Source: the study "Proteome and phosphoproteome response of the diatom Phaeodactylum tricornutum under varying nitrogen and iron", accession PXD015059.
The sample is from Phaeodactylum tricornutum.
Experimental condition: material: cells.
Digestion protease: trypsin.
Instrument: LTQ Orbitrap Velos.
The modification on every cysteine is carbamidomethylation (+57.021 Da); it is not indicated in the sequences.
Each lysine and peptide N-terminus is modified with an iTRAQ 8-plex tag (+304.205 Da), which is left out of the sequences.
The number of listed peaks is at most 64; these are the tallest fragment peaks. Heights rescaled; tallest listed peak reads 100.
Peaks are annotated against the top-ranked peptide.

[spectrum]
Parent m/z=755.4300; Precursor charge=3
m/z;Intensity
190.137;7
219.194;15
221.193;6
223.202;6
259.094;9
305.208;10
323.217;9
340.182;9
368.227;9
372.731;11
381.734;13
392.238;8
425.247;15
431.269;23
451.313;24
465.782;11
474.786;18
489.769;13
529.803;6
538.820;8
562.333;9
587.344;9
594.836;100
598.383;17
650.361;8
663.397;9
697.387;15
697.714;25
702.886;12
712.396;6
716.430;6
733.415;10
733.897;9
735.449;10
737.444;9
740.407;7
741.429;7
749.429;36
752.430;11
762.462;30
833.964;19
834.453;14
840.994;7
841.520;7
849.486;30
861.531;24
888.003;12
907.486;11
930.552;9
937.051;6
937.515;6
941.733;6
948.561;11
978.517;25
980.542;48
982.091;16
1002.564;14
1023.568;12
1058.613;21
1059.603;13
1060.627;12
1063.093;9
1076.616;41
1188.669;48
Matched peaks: y1 +K = 451.313; y2 +F = 598.383; y3 +H = 735.449; y3++ = 368.227; y5 +GG = 849.486; y5++ = 425.247; y6 +E = 978.517; y6++ = 489.769; y8 +PI = 1188.669; y8++ = 594.836; b1 +S = 392.238; b4 +VAT = 663.397; b5 +V = 762.462; b6 +V = 861.531; b7 +S = 948.561; b8 +Q = 1076.616; b14++ = 833.964; b15++ +F = 907.486; y9-NH3++ = 650.361; b7-H2O = 930.552; b8-H2O = 1058.613; b8-NH3 = 1059.603; precursor-H2O+++ = 749.429
Top hit: SVATVVSQPIEGGHFK
Est. probability: 0.99
Elemental formula: C88[13C]14H166N26[15N]2O29
Explained intensity: 53%
Cleavages seen: 11 of 15
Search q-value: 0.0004
From protein: Translation initiation factor beta propellor-like domain-containing protein (PTTT1_LOCUS53454, A0A8J9X8R0)
Location: 73-88
Species: Phaeodactylum tricornutum
Measured neutral mass: 2263.268 Da
Order not shown by the fragments: V2-T4, P9-I10